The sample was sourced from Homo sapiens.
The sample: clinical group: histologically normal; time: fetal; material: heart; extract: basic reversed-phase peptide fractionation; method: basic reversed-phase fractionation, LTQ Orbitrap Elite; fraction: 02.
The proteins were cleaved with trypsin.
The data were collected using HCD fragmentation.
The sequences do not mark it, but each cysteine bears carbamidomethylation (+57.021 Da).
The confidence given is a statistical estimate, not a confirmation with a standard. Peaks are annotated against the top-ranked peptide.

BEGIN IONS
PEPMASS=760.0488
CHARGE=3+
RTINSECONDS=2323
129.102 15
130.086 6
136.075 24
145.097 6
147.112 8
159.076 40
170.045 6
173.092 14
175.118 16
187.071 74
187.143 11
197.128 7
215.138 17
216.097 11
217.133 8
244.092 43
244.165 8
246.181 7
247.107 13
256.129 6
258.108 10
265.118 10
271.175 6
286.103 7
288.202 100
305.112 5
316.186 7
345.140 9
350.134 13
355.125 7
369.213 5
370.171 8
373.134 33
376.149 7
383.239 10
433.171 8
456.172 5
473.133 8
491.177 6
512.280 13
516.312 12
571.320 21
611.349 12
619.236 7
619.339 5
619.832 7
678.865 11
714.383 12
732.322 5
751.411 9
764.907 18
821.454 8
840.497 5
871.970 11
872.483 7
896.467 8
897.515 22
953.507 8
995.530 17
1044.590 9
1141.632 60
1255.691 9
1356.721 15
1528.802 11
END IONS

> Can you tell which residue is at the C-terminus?
K, lysine.

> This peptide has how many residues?
21 residues long.

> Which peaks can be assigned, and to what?
mz,ion
147.112,y1
246.181,y2
383.239,y3
512.280,y4
611.349,y5
840.497,y7
897.515,y8
1044.590,y9
1141.632,y10
571.320,y10++
1356.721,y12
678.865,y12++
714.383,y13++
1528.802,y14
764.907,y14++
821.454,y15++
871.970,y16++
953.507,y17++
187.071,b2
244.092,b3
373.134,b4
129.102,y1-H2O
130.086,y1-NH3
619.339,y11-H2O++
619.832,y11-NH3++
355.125,b4-H2O
619.236,b6-H2O
732.322,b7-H2O
159.076,a2
216.097,a3
345.140,a4
145.097,int TA-CO
173.092,int TA
187.143,int TI-CO
197.128,int TI-H2O
215.138,int TI
247.107,int YT-H2O
258.108,int AGE
265.118,int YT
316.186,int TIT
350.134,int GEY
136.075,imm Y

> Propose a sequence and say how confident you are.
DAGEYTITATNPFGTKVEHVK
Estimated probability: 0.99

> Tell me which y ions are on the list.
y1, y2, y3, y4, y5, y7, y8, y9, y10, y12, y13, y14, y15, y16 and y17.

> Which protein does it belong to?
Titin (TTN, Q8WZ42), residues 21373 to 21393.

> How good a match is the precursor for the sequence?
Using the theoretical m/z of 760.0499, one obtains an error of -1.4 ppm.

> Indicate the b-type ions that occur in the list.
b2, b3 and b4.